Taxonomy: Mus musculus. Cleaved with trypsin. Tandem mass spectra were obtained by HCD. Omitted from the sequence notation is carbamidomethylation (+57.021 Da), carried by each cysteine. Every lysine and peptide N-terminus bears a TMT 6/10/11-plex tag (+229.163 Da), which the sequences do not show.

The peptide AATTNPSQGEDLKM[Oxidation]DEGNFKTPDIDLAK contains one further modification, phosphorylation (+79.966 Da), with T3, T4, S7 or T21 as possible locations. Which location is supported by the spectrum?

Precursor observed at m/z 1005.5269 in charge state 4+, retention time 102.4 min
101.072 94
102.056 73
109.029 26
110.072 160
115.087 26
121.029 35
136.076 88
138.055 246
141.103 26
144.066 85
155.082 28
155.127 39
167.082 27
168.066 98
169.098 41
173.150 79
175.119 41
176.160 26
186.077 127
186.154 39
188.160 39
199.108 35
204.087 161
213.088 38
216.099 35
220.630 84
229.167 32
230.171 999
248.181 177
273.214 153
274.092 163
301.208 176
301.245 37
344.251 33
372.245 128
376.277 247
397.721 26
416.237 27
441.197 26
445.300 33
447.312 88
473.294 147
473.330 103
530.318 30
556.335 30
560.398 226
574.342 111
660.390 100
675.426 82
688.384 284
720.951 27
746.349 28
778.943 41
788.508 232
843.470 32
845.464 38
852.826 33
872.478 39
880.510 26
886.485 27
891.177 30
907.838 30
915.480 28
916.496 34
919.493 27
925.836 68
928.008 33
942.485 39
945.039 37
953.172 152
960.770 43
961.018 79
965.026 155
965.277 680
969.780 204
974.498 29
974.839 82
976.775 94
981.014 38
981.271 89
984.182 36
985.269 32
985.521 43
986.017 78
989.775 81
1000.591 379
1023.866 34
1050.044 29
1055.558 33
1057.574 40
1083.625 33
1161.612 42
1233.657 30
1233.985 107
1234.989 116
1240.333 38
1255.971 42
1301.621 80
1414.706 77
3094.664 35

The modification is placed on T21, which gives AATTNPSQGEDLKM[Oxidation]DEGNFKT[Phospho]PDIDLAK. With the modification on T21 there is a fit to y10^2 at 843.470, b11 at 1301.621 and b12 at 1414.706; with it on S7 there is not. T21 fits b4 at 574.342, b5 at 688.384 and b11 at 1301.621; the alternative, T4, fails to. b3 at 473.294, b4 at 574.342 and b5 at 688.384: consistent with T21, not with T3.

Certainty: confident, 99%
Interpreted peaks:
- Imm-Q, 101.072
- Imm-E, 102.056
- cleaved tag, 230.171
- a1, 273.214
- b1, 301.208
- a2, 344.251
- b2, 372.245
- y1, 376.277
- int(PDID), 441.197
- a3, 445.300
- y2, 447.312
- b3, 473.294
- b4-H2O, 556.335
- y3, 560.398
- b4, 574.342
- a5, 660.390
- y4, 675.426
- b5, 688.384
- y9-H3PO4^2, 720.951
- y5, 788.508
- y10^2, 843.470
- b13^2, 886.485
- y7, 1000.591
- y8-H3PO4, 1083.625
- b11, 1301.621
- b12, 1414.706